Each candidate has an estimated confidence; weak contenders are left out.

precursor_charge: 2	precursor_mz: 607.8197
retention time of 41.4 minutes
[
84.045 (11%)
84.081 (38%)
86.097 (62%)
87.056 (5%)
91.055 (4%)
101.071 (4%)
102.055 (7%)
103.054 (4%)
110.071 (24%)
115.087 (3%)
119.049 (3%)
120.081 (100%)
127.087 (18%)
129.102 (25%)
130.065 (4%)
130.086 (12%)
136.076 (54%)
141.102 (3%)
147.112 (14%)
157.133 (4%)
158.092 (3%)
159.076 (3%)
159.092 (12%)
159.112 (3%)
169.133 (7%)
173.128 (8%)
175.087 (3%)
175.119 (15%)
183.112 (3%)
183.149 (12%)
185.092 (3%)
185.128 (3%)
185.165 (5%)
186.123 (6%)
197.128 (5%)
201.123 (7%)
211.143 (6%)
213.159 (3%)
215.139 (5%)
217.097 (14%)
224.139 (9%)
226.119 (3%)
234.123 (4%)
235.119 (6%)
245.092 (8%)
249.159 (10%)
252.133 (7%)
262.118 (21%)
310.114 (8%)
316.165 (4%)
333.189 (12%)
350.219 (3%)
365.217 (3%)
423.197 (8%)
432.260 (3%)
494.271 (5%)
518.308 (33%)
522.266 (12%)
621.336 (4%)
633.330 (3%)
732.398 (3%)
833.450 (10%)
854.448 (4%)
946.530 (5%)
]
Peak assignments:
- 147.112: y(1) +K
- 333.189: y(2) +W
- 432.260: y(3) +V
- 854.448: y(7)
- 262.118: b(2) +FN
- 129.102: y(1)-H2O
- 130.086: y(1)-NH3
- 316.165: y(2)-NH3
- 245.092: b(2)-NH3
- 234.123: a(2)
- 310.114: int(GDH)
- 350.219: int(HLV)
- 423.197: int(GDHL)
- 84.081: immonium K-NH3
- 86.097: immonium L/I
- 87.056: immonium N
- 110.071: immonium H
- 120.081: immonium F
- 159.092: immonium W
Proposed sequence: FNVGDHLVWK [0.99]
Modified residues: none | Calculated mass: 1213.6244 Da | Cleavages seen: 5 of 9 | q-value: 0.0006 | Residues whose order the peaks leave open: F1-N2, G4-L7

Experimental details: For digestion, trypsin was used. Fragmentation used: HCD.